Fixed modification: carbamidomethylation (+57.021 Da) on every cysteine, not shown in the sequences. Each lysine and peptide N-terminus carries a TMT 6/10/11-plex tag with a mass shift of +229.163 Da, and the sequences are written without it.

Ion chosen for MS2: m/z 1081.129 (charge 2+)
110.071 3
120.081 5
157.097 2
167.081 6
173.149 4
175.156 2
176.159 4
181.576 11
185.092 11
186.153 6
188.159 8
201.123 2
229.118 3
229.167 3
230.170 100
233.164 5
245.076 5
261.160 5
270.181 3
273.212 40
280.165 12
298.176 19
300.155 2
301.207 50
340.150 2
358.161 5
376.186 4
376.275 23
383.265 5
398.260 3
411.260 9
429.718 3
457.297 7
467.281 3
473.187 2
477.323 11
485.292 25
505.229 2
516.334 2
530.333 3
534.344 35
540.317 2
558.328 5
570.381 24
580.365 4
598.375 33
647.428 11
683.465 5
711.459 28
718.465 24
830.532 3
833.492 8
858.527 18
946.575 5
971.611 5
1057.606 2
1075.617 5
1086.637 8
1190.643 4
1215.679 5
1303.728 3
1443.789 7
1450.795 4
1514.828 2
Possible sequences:
1) APSIIFIDELDAIGTK | high, 99%
PTMs: only the fixed ones
Calculated mass: 2160.2448 Da
Share of listed intensity explained: 91%
Cleavages seen: 15 of 15
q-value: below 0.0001
Protein match: 26S proteasome regulatory subunit 6A (Psmc3, O88685)
Taxon: Mus musculus
Neutral mass: 2160.243 Da
Order not fixed by the main ion series: none
Ion assignments: immonium F = 120.081, internal PS-CO = 157.097, internal PS-H2O = 167.081, internal PS = 185.092, internal SI = 201.123, internal ID = 229.118, tag ion = 230.170, internal IF-CO = 233.164, internal DE = 245.076, internal IF = 261.160, a1 = 273.212, internal PSI-H2O = 280.165, internal PSI = 298.176, internal LDA = 300.155, b1 = 301.207, internal IDE-H2O = 340.150, internal IDE = 358.161, internal FID = 376.186, y1 = 376.275, b2 = 398.260, internal PSII = 411.260, a3 = 457.297, b3-H2O = 467.281, internal DELD = 473.187, y2 = 477.323, b3 = 485.292, internal FIDE = 505.229, y3-H2O = 516.334, y3 = 534.344, internal PSIIF = 558.328, a4 = 570.381, b4-H2O = 580.365, b4 = 598.375, y4 = 647.428, a5 = 683.465, b5 = 711.459, y5 = 718.465, a6 = 830.532, y6 = 833.492, b6 = 858.527, y7 = 946.575, b7 = 971.611, y8-H2O = 1057.606, y8 = 1075.617, b8 = 1086.637, y9 = 1190.643, b9 = 1215.679, y10 = 1303.728, b11 = 1443.789, y11 = 1450.795, b12 = 1514.828

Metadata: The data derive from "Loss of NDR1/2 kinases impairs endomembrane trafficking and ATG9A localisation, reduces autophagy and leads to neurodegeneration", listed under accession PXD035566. Species sampled: Mus musculus. Sample details: strain: C57BL/6J background; material: hippocampus; time: postnatal day 20; extract: total proteome (phospho-enrichment flow-through), high-pH reversed-phase fraction; tmt mix: 5 control and 5 Ndr1/2 double knockout hippocampi; fraction: high-pH fraction 4. Protease used: trypsin. Spectra were recorded on Orbitrap Eclipse using HCD fragmentation.